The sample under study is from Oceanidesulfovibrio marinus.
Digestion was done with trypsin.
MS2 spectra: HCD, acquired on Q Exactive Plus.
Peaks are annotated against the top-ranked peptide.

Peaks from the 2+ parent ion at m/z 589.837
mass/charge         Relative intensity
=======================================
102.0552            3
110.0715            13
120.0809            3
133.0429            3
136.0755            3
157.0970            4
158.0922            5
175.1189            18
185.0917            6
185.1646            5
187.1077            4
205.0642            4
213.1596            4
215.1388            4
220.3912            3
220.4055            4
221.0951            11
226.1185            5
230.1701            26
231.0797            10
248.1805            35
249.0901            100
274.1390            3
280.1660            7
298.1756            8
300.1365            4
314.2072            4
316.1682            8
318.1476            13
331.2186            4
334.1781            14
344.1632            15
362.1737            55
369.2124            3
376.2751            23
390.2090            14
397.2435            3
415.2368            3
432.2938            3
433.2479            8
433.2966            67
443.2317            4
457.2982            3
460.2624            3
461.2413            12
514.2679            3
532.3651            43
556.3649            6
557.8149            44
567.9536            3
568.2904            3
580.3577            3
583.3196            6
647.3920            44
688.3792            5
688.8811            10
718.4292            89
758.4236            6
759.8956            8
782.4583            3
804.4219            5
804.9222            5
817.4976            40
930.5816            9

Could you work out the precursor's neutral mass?
The expression (m/z − 1.00728) × 2 evaluates to 1177.659 Da.

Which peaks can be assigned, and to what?
mz,ion
376.2751,y_1
433.2966,y_2
532.3651,y_3
647.3920,y_4
718.4292,y_5
817.4976,y_6
930.5816,y_7
249.0901,b_2
362.1737,b_3
461.2413,b_4
185.0917,b_2-CH4SO
231.0797,b_2-H2O
298.1756,b_3-CH4SO
344.1632,b_3-H2O
397.2435,b_4-CH4SO
443.2317,b_4-H2O
514.2679,b_5-H2O
221.0951,a_2
334.1781,a_3
433.2479,a_4
157.0970,internal VG
185.1646,internal LV-CO
213.1596,internal LV
215.1388,internal TL
314.2072,internal TLV
230.1701,whole tag

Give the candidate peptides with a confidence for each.
M[Oxidation]TLVADVGK[TMT6plex] - 0.99

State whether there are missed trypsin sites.
Missed cleavages: none.

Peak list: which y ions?
y1, y2, y3, y4, y5, y6 and y7.